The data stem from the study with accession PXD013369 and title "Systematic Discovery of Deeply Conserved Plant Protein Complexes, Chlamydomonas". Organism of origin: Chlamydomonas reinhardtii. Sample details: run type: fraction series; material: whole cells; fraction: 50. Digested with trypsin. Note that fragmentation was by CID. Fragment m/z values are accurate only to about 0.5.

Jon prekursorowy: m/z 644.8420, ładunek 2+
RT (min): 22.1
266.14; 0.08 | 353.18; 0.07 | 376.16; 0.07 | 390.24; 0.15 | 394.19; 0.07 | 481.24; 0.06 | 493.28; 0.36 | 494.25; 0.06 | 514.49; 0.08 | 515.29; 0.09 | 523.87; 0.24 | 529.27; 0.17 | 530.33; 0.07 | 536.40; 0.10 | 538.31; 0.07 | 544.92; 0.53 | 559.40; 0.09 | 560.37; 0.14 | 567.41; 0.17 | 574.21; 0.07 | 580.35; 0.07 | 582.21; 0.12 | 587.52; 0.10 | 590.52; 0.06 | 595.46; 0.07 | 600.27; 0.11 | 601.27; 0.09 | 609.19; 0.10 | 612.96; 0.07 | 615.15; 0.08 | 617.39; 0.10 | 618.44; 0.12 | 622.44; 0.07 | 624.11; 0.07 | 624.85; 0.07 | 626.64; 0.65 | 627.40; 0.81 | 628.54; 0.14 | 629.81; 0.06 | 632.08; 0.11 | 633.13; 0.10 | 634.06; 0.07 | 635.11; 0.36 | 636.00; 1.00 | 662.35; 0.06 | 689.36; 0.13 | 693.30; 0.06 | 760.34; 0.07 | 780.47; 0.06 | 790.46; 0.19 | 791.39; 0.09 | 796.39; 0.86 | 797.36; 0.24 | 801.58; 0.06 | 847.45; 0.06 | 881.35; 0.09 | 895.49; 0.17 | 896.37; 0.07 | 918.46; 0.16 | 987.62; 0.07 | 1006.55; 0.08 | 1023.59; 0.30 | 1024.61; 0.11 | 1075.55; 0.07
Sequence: HQQVPGLPAEGR
Reliability: 0.80
Neutral mass: 1287.669 Da
Fragment matches:
- 529.27: y5
- 796.39: y8
- 895.49: y9
- 1023.59: y10
- 266.14: b2
- 394.19: b3
- 493.28: b4
- 760.34: b7
- 1006.55: y10-NH3
- 567.41: y11-H2O 2+
- 376.16: b3-H2O
- 636.00: precursor-H2O 2+
- 494.25: b4 M+1
- 530.33: y5 M+1
- 797.36: y8 M+1
- 896.37: y9 M+1
- 1024.61: y10 M+1